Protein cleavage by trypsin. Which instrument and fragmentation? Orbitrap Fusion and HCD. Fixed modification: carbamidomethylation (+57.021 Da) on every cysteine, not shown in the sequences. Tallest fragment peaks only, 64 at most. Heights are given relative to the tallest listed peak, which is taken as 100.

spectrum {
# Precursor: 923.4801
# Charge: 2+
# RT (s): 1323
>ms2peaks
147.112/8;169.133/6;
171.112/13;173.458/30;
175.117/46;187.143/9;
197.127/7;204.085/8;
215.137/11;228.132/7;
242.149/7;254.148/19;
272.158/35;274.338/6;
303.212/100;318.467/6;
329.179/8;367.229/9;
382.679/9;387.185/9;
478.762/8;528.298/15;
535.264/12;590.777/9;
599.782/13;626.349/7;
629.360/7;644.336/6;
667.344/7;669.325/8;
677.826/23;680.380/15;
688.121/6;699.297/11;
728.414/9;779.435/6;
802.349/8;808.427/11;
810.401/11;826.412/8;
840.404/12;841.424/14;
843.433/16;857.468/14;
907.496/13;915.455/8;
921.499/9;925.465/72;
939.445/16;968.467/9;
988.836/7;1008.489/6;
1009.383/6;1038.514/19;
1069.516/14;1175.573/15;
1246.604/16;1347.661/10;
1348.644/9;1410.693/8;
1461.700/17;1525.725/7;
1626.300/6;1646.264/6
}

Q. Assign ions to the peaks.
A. 175.117 -> y1 +R | 303.212 -> y2 +K | 810.401 -> y6 | 939.445 -> y7 +E | 1038.514 -> y8 +V | 1175.573 -> y9 +H | 1246.604 -> y10 +A | 1347.661 -> y11 +T | 1461.700 -> y12 +N | 171.112 -> b2 +GI | 272.158 -> b3 +T | 808.427 -> b8 | 907.496 -> b9 +V | 254.148 -> b3-H2O | 367.229 -> b4-H2O | 1410.693 -> b13-H2O | 1525.725 -> b14-H2O | 187.143 -> int. IT-CO | 197.127 -> int. IT-H2O | 215.137 -> int. IT | 228.132 -> int. IN | 329.179 -> int. TIN

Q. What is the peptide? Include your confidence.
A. GITINTAHVEYQTDKR
Conf.: 0.99